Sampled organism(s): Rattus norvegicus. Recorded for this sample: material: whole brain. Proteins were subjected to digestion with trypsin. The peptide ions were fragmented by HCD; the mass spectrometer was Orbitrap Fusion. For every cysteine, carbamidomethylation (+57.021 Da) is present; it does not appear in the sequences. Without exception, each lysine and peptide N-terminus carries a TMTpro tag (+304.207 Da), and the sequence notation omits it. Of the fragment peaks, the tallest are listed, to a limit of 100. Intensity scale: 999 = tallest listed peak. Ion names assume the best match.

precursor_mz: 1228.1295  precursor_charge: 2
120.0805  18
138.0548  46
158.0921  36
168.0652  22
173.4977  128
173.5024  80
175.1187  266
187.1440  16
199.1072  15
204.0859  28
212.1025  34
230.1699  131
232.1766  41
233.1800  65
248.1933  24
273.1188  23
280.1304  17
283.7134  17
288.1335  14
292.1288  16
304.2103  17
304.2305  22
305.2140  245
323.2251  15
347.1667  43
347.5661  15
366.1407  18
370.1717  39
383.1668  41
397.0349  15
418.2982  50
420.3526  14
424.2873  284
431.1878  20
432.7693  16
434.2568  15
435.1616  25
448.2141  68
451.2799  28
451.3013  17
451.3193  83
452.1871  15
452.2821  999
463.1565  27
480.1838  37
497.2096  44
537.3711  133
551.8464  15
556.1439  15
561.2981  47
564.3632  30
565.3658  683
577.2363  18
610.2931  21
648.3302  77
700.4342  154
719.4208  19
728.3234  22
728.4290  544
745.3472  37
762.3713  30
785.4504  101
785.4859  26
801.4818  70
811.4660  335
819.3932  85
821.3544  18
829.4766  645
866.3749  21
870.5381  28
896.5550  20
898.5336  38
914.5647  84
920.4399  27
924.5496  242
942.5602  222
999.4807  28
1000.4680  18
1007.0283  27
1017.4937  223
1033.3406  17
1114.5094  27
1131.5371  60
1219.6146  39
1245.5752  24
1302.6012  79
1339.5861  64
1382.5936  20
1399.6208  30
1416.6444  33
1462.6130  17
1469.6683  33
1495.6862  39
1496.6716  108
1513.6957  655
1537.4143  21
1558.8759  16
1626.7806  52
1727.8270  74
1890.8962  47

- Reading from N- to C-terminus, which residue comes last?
  Arginine, i.e. R.

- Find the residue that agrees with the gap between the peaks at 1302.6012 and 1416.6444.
  The difference is 114.0432, which corresponds to asparagine (N), residue mass 114.0429.

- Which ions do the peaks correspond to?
  y1 (175.1187) | y3 (347.1667) | y4 (448.2141) | y5 (561.2981) | y6 (648.3302) | y7 (762.3713) | y8 (819.3932) | y9 (920.4399) | y10 (1017.4937) | y11 (1131.5371) | y12 (1245.5752) | y13 (1302.6012) | y14 (1416.6444) | y15 (1513.6957) | y16 (1626.7806) | y17 (1727.8270) | y18 (1890.8962) | b1 (452.2821) | b2 (565.3658) | b3 (728.4290) | b4 (829.4766) | b5 (942.5602) | y1-NH3 (158.0921) | y2-NH3 (273.1188) | y4-NH3 (431.1878) | y7-NH3 (745.3472) | y10-H2O (999.4807) | y10-NH3 (1000.4680) | y11-NH3 (1114.5094) | y14-NH3 (1399.6208) | y15-H2O (1495.6862) | y15-NH3 (1496.6716) | b4-H2O (811.4660) | b5-H2O (924.5496) | a1 (424.2873) | a2 (537.3711) | a3 (700.4342) | a4 (801.4818) | a5 (914.5647) | precursor-NH3 2+ (1219.6146) | int. PT (199.1072) | int. PN (212.1025) | int. NPTG (370.1717) | int. PNGN (383.1668) | int. PNGNN (497.2096) | immonium F (120.0805) | tag ion (305.2140)

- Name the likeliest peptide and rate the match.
  FLYTIPNGNNPTGNSLTGDR
Confidence: 99%

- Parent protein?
  Kynurenine/alpha-aminoadipate aminotransferase, mitochondrial (Aadat, Q64602), residues 193 to 212.

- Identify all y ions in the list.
  y1, y3, y4, y5, y6, y7, y8, y9, y10, y11, y12, y13, y14, y15, y16, y17 and y18.

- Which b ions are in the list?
  b1, b2, b3, b4 and b5.

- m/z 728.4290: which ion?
  Peak m/z 728.4290 -> b3: the first 3 residues (FLY), charge 1+.